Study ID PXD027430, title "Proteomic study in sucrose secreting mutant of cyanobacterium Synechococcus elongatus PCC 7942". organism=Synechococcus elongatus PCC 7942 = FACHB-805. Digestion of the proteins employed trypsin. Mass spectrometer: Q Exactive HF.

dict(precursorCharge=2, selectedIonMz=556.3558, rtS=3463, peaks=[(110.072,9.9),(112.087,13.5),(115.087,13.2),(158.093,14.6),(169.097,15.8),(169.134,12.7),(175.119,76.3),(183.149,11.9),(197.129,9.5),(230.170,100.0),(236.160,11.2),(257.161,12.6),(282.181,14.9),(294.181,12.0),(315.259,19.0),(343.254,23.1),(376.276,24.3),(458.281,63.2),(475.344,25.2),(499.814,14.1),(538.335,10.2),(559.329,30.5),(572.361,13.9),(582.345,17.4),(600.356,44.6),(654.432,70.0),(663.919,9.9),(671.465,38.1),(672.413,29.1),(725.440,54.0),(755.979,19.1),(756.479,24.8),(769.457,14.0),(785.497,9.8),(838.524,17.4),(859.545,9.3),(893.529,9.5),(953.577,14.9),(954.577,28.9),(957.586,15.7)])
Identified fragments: 112.087 (imm. R-NH3); 158.093 (y1-NH3); 175.119 (y1); 230.170 (cleaved tag); 257.161 (y2-NH3); 282.181 (PAI internal); 315.259 (a1); 343.254 (b1); 458.281 (b2); 538.335 (y5-NH3); 654.432 (y6); 725.440 (b5); 769.457 (y7); 838.524 (b6)
Proposed peptide: [TMT6plex]-LDVPAIVR [0.99]
Mods: a TMT 6/10/11-plex tag on the N-terminus; Chemical formula: C48[13C]4H91N12[15N]O13; Calculated monoisotopic mass: 1110.6964 Da; Matched intensity: 51%; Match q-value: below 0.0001; Neutral mass: 1110.697 Da; Order not fixed by the main ion series: V3-A5